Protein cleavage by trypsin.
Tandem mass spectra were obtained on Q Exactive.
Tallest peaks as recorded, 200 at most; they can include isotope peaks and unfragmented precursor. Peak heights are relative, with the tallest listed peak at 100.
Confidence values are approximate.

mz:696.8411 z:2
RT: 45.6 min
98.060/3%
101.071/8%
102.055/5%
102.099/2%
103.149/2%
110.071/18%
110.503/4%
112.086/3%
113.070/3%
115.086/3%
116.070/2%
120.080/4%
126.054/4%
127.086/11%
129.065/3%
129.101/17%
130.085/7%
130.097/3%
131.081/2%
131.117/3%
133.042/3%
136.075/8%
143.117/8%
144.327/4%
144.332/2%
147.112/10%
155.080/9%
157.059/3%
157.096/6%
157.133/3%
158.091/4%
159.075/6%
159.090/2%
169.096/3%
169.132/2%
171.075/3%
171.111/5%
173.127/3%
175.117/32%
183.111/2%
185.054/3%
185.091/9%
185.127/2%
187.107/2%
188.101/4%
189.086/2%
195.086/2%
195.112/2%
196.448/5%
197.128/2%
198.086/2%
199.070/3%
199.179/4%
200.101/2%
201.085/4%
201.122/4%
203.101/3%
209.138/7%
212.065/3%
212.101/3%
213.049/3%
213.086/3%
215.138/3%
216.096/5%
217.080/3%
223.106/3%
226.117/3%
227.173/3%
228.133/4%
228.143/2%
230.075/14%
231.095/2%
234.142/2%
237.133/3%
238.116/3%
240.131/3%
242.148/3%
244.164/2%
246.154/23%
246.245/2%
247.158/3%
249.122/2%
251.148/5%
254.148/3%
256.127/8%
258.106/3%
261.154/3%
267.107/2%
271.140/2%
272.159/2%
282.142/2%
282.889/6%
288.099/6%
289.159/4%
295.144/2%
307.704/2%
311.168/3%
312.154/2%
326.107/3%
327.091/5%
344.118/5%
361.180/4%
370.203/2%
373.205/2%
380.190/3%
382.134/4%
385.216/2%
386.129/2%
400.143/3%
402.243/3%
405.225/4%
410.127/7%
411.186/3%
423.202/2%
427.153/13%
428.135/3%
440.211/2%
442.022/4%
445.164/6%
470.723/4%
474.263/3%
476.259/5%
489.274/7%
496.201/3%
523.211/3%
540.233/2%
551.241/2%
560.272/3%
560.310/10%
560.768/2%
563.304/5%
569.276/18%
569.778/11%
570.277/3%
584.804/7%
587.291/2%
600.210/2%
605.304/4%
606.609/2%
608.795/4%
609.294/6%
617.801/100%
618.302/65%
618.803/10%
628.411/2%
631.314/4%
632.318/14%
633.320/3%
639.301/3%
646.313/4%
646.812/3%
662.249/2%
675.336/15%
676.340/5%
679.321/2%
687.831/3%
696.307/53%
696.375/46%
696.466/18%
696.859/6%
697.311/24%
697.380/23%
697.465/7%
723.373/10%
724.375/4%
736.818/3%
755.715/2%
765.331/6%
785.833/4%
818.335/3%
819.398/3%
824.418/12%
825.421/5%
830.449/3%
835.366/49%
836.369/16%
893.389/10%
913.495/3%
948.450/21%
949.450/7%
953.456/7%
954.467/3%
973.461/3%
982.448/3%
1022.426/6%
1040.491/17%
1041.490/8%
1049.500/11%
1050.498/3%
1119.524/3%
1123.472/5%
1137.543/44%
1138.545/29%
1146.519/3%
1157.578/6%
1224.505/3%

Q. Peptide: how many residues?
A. 13 residues in total.

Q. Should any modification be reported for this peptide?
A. None.

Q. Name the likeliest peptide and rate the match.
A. TGPPSETYASLNR
Estimated confidence: confident, 99%

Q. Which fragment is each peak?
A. 102.055 immonium E | 112.086 immonium R-NH3 | 131.081 a2+ | 136.075 immonium Y | 158.091 y1-NH3+ | 159.075 b2+ | 175.117 y1+ | 228.133 a3+ | 238.116 b3-H2O+ | 256.127 b3+ | 282.142 int(PPS) | 289.159 y2+ | 385.216 y3-NH3+ | 402.243 y3+ | 411.186 int(PPSE) | 440.211 b5+ | 489.274 y4+ | 551.241 b6-H2O+ | 560.272 y10-H2O++ | 560.310 y5+ | 560.768 y10-H2O++ iso1 | 569.276 y10++ | 569.778 y10++ iso1 | 570.277 y10++ iso2 | 608.795 y11-H2O++ | 609.294 y11-NH3++ | 617.801 y11++ | 618.302 y11++ iso1 | 618.803 y11++ iso2 | 646.313 y12++ | 646.812 y12++ iso1 | 687.831 prec-H2O++ | 723.373 y6+ | 724.375 y6+ iso1 | 824.418 y7+ | 825.421 y7+ iso1 | 953.456 y8+ | 954.467 y8+ iso1 | 1040.491 y9+ | 1041.490 y9+ iso1 | 1119.524 y10-H2O+ | 1137.543 y10+ | 1138.545 y10+ iso1
Probable second peptide in the scan: GLTTEQC(cam)EAMVR, charge 2, m/z 697.82; its peaks: 171.111 b2+ | 272.159 b3+ | 373.205 b4+ | 405.225 y3+ | 476.259 y4+ | 605.304 y5+ | 765.331 y6+ | 893.389 y7+ | 1022.426 y8+ | 1123.472 y9+